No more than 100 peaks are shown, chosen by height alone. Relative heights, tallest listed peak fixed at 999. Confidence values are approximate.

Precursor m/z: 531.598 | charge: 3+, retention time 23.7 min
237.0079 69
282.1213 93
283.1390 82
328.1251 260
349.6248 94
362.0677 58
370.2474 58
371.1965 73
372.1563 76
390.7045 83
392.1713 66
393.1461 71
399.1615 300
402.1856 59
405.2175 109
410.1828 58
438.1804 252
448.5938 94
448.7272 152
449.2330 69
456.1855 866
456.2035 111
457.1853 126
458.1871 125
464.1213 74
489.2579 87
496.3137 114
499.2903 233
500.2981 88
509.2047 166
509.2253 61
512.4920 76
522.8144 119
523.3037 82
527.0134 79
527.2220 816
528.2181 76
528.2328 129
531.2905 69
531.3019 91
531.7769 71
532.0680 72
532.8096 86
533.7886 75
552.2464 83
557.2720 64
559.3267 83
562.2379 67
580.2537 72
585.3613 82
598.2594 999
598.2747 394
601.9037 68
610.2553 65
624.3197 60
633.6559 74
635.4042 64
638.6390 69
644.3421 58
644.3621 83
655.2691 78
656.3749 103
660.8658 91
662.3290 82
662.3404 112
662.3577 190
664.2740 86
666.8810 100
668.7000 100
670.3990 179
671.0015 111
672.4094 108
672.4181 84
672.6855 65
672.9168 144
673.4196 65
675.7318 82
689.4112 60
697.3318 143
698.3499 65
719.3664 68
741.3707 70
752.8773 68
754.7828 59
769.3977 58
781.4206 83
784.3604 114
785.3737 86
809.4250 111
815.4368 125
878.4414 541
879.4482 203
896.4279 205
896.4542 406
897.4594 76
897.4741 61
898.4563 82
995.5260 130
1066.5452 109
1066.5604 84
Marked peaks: y7 598.2594 | y5 456.1855 | y6 527.2220 | b7-H2O 878.4414 | b7 896.4542 | y4 399.1615 | y3 328.1251 | y5-H2O 438.1804 | b4 499.2903 | b7-H2O isotope 879.4482 | b5 662.3577 | y6-H2O 509.2047 | b7^2 448.7272 | y8 697.3318 | b8 995.5260 | y5 isotope 457.1853 | y9 784.3604 | b6 809.4250 | b6^2 405.2175 | b4 isotope 500.2981 | b8-H2O^2 489.2579 | b9 1066.5604 | b7 2nd isotope 898.4563 | b7 isotope 897.4594 | b9^2 533.7886 | LQE internal 371.1965 | y7-H2O 580.2537 | b7^2 isotope 449.2330 | b14^2 719.3664 | b12-H2O^2 624.3197 | b5-H2O 644.3421 | b3 370.2474
Best hit: KLQEYFSVAAGAGDH - almost certain
Mods: none; Calculated mass: 1591.7631 Da; Organism: Mus musculus; Stretches of unproven order: K1-Q3, G13-D14

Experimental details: organism=Mus musculus. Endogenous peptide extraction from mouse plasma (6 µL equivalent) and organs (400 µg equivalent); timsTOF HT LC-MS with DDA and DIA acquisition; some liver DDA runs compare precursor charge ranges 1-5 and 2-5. The sample: material: liver; extract: endogenous peptide extract. No protease was added before measurement. Data were collected on timsTOF HT.